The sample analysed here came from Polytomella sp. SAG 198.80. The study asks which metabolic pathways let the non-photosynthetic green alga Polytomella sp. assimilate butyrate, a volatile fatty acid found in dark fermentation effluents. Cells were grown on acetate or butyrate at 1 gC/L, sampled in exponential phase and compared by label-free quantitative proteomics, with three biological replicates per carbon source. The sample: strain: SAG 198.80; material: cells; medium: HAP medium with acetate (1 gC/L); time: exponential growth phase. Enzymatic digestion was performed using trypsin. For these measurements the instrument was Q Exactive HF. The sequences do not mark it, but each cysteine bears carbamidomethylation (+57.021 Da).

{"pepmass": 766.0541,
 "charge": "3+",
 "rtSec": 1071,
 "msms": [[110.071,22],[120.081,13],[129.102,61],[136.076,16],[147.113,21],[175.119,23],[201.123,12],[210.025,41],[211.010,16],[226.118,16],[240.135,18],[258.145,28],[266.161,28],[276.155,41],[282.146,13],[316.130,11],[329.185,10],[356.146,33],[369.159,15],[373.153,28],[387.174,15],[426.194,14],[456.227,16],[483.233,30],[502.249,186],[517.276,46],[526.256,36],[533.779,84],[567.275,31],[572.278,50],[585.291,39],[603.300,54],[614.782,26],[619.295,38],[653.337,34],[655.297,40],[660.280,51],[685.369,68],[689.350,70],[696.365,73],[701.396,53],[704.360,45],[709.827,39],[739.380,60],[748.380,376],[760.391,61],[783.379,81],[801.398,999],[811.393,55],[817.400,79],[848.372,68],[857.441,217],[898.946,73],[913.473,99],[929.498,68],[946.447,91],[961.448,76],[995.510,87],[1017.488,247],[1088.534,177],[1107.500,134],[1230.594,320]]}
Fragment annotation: 147.113 is y1 +K, 276.155 is y2 +E, 502.249 is y4 +PE, 603.300 is y5 +T, 704.360 is y6 +T, 801.398 is y7 +P, 929.498 is y8 +K, 533.779 is y9^2+ +H, 572.278 is b5, 685.369 is b6 +I, 913.473 is b8 +DL, 1230.594 is b11 +TTD, 748.380 is b13^2+ +HK, 129.102 is y1-H2O, 258.145 is y2-H2O, 585.291 is y5-H2O, 483.233 is b4-H2O, 783.379 is b7-NH3, 739.380 is b13-H2O^2+, 760.391 is p-NH3^3+, 266.161 is internal HK, 316.130 is internal WE, 356.146 is internal PEE, 373.153 is internal GWE, 655.297 is internal PTTPEE, 110.071 is imm(H)
Likeliest peptide: KGWEAIDLTTDHKPTTPEEK, 0.99
Elemental formula: C101H158N26O35
Theoretical neutral mass: 2295.1383 Da
Cleavages seen: 11 of 19
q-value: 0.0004
Precursor neutral mass: 2295.140 Da
Order taken from the database: K1-A5, D7-L8, T9-D11, P17-E18